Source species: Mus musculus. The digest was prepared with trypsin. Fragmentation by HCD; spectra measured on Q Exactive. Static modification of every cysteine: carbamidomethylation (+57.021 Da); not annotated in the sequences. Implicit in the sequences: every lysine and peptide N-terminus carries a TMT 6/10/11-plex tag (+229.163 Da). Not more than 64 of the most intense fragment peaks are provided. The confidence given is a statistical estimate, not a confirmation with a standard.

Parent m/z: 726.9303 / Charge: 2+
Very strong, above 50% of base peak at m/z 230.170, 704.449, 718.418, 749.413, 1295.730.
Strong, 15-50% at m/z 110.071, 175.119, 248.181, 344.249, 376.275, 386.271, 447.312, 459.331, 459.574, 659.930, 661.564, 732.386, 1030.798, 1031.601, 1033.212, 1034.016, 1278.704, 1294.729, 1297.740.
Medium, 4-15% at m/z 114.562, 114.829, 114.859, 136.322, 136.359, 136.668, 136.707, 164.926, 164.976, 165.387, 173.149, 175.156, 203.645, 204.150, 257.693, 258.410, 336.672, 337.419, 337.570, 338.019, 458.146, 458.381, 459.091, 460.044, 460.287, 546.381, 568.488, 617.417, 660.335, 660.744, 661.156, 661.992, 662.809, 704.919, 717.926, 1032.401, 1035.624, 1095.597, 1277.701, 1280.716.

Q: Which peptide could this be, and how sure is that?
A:
* RTFDSAVAK (99%)

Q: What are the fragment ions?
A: 230.170 = intact tag, 376.275 = y1, 386.271 = b1, 447.312 = y2, 546.381 = y3, 617.417 = y4, 704.449 = y5, 717.926 = parent-H2O(2+), 718.418 = parent-NH3(2+), 732.386 = b4-NH3, 749.413 = b4

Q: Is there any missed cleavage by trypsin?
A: 1: after R1.

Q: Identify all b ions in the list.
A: b1 and b4.

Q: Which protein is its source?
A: MICOS complex subunit Mic60 (Immt, Q8CAQ8), residues 442 to 450.